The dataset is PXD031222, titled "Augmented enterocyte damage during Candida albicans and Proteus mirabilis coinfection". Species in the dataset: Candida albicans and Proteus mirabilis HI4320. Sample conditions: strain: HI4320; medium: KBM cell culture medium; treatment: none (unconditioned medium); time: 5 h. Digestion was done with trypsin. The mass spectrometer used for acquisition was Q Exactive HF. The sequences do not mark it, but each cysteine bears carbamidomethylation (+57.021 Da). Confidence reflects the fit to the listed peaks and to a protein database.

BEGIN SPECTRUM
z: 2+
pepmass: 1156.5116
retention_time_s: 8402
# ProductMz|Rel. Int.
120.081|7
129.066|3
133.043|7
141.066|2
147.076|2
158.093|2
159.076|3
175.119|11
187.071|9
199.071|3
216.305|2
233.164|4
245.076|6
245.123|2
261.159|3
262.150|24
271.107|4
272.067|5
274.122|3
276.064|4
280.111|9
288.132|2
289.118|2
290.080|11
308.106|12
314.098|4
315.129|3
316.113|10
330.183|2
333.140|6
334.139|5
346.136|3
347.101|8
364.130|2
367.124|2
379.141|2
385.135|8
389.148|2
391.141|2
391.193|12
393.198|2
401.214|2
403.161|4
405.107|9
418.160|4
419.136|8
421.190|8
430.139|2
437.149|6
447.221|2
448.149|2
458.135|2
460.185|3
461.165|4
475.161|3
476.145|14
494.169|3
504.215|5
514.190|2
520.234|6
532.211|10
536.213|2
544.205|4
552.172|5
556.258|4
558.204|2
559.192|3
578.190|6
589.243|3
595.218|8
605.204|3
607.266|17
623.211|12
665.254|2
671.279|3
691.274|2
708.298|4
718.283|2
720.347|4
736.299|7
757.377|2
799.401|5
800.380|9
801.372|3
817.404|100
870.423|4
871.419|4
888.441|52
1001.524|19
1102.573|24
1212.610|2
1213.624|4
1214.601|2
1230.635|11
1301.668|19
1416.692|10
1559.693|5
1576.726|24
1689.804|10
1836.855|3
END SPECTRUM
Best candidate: ADECFICDAQTLAPLSEESR
Assignment confidence: confident, 99%
Calculated monoisotopic mass: 2311.0097 Da | Error: -0.4 ppm | Explained intensity: 81% | Organism: Proteus mirabilis | Order not shown by the fragments: A1-D2
Fragment ions:
mz,ion
120.081,Imm-F
133.043,Imm-C(cam)
158.093,y1-NH3
159.076,a2
175.119,y1
187.071,b2
233.164,int. FI-CO
245.076,int. DE
245.123,y2-NH3
261.159,int. FI
262.150,y2
274.122,int. IC
276.064,int. CD
280.111,int. CF-CO
290.080,int. EC
308.106,int. CF
315.129,int. DAQ
316.113,b3
347.101,int. CDA
389.148,int. ICD
391.193,y3
405.107,int. DEC
419.136,int. ECF-H2O
421.190,int. CFI
437.149,int. ECF
448.149,a4
458.135,b4-H2O
460.185,int. ICDA
475.161,int. CDAQ
476.145,b4
520.234,y4
536.213,int. FICD
552.172,int. DECF
556.258,int. PLSEE
595.218,a5
605.204,b5-H2O
607.266,y5
623.211,b5
708.298,a6
718.283,b6-H2O
720.347,y6
736.299,b6
799.401,y7-H2O
800.380,y7-NH3
817.404,y7
870.423,y8-H2O
871.419,y8-NH3
888.441,y8
1001.524,y9
1102.573,y10
1212.610,y11-H2O
1230.635,y11
1301.668,y12
1416.692,y13
1559.693,y14-NH3
1576.726,y14
1689.804,y15